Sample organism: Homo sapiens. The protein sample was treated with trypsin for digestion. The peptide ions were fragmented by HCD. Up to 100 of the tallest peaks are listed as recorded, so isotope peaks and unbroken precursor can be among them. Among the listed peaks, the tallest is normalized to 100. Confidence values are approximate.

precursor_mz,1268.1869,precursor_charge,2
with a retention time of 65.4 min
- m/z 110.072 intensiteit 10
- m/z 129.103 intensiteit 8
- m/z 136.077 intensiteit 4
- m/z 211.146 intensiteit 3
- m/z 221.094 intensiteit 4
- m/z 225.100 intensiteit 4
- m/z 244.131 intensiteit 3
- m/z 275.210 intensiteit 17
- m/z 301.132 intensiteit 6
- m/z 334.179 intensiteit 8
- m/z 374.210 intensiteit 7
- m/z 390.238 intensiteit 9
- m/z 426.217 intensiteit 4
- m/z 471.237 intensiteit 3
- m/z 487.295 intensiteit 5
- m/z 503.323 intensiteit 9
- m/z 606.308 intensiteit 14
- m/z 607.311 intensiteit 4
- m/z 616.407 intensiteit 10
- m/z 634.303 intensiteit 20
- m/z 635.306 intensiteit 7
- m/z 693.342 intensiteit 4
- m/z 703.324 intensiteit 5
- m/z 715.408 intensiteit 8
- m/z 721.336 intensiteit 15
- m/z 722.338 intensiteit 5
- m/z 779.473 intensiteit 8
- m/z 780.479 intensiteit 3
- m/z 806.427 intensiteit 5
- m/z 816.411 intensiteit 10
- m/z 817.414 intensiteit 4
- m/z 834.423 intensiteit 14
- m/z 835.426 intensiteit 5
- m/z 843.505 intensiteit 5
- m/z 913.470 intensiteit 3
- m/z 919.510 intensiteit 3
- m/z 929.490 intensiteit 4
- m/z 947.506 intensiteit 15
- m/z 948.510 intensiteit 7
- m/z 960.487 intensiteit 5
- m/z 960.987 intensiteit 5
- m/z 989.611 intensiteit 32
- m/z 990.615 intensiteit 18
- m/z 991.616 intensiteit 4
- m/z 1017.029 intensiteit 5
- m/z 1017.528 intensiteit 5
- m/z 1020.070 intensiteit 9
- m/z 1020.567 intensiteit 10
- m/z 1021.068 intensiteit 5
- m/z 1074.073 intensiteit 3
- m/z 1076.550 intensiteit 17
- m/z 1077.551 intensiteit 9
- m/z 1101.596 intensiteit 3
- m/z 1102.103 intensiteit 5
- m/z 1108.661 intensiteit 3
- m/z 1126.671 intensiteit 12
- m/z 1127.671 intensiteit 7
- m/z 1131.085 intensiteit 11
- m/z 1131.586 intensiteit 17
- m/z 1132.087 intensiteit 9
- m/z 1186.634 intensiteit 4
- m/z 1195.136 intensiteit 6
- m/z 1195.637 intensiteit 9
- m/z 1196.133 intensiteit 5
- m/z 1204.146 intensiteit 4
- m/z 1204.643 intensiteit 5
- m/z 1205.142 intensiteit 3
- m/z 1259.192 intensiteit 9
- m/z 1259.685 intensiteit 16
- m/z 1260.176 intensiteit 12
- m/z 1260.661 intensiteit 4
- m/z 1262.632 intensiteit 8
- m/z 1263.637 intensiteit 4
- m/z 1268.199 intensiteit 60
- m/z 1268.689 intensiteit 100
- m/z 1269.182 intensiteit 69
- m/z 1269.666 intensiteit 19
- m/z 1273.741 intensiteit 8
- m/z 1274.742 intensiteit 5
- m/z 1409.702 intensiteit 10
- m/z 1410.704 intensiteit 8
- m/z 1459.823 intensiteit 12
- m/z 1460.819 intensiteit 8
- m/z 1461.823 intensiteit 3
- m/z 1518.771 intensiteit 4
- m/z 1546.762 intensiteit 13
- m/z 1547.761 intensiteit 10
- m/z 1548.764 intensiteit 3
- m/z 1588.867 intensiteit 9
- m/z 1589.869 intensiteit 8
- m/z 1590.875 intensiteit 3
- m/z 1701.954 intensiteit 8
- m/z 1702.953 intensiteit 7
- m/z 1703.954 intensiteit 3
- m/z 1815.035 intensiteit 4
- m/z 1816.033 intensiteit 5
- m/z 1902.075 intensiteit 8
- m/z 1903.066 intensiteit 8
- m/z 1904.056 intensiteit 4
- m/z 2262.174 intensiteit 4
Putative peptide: YGLYHSLLEWFHPLYLLDKK
Probability: 99%
Runners-up: none close
PTMs: none | Chemical formula: C126H179N27O29 | Error: +9.1 ppm | Matched intensity: 70% | Source protein: Tissue alpha-L-fucosidase (FUCA1, P04066) | Protein positions: 179-198 | Species: Homo sapiens | Neutral mass: 2534.359 Da | Order not fixed by the main ion series: Y1-G2, P13-L14
Interpreted peaks: 989.611: y8; 634.303: b5; 990.615: y8 iso1; 1131.586: b18++ iso1; 1076.550: b9; 275.210: y2; 1259.685: precursor-NH3++; 947.506: b8; 721.336: b6; 834.423: b7; 606.308: a5; 1546.762: b12; 1126.671: y9; 1260.176: precursor-NH3++ iso1; 1459.823: y11; 1131.085: b18++; 1409.702: b11; 616.407: y5; 1020.567: y16++ iso1; 1547.761: b12 iso1; 816.411: b7-H2O; 110.072: H immonium; 1077.551: b9 iso1; 1195.637: b19++ iso1; 1259.192: precursor-H2O++; 1132.087: b18++ iso2; 503.323: y4; 1588.867: y12; 1020.070: y16++; 390.238: y3; 1262.632: b10; 1273.741: y10; 1701.954: y13; 1903.066: y15 iso1; 1460.819: y11 iso1; 129.103: y1-H2O; 1902.075: y15; 715.408: internal-PLYLLD; 1410.704: b11 iso1; 1589.869: y12 iso1; 779.473: y6; 334.179: b3; 1127.671: y9 iso1; 1702.953: y13 iso1; 635.306: b5 iso1; 948.510: b8 iso1; 374.210: internal-PLY; 301.132: internal-YH; 1195.136: b19++; 835.426: b7 iso1; 1274.742: y10 iso1; 1021.068: y16++ iso2; 722.338: b6 iso1; 487.295: internal-PLYL; 806.427: a7; 1196.133: b19++ iso2; 703.324: b6-H2O; 1102.103: y17++ iso1; 960.987: b15++ iso1; 1017.528: b16++ iso1; 960.487: b15++; 1816.033: y14 iso1; 1017.029: b16++; 1263.637: b10 iso1; 607.311: a5 iso1; 221.094: b2; 1815.035: y14; 817.414: b7-H2O iso1; 225.100: internal-HS; 136.077: Y immonium; 991.616: y8 iso2; 693.342: a6; 929.490: b8-H2O; 1904.056: y15 iso2; 1518.771: a12; 471.237: internal-GLYH; 1101.596: y17++; 244.131: internal-DK; 1548.764: b12 iso2; 919.510: a8; 1590.875: y12 iso2; 1703.954: y13 iso2; 1461.823: y11 iso2; 780.479: y6 iso1; 211.146: internal-PL; 1108.661: y9-H2O